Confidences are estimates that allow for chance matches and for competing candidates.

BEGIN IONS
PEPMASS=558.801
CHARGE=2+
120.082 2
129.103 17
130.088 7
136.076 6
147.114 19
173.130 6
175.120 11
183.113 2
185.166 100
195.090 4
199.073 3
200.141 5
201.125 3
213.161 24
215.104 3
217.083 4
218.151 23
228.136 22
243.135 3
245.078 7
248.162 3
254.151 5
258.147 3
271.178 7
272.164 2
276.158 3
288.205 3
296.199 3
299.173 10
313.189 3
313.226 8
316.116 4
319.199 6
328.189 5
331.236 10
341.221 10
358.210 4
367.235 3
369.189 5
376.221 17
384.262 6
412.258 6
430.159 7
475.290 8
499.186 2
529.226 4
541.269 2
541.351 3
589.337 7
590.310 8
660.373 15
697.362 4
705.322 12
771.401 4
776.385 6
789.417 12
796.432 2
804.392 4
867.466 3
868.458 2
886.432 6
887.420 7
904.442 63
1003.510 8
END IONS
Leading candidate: LVDEANVGTAK, secure
Calculated mass: 1115.5823 Da; Intensity explained: 66%; Backbone bonds with an ion: 10 of 10; Neutral mass: 1115.587 Da; Stretches of unproven order: none
Annotated peaks:
- 185.17: a2
- 904.44: y9
- 213.16: b2
- 218.15: y2
- 147.11: y1
- 376.22: y4
- 129.10: y1-H2O
- 660.37: y7
- 789.42: y8
- 1003.51: y10
- 475.29: y5
- 589.34: y6
- 430.16: internal-DEAN
- 887.42: y9-NH3
- 245.08: internal-DE
- 130.09: y1-NH3
- 886.43: y9-H2O
- 319.20: y3
- 328.19: b3
- 200.14: y2-H2O
- 316.12: internal-DEA
- 358.21: y4-H2O
- 217.08: internal-DE-CO
- 771.40: y8-H2O
- 215.10: internal-VD
- 258.15: internal-VGT
- 201.13: y2-NH3

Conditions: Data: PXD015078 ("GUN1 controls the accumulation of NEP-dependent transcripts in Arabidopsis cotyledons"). Sample source (organism): Arabidopsis thaliana. Sample details: strain: Col-0; genotype: wild type; material: seedlings (cotyledons); treatment: lincomycin; time: 6 days after sowing; extract: soluble protein fraction. The digest was prepared with trypsin. The experiment used Q Exactive as its mass spectrometer.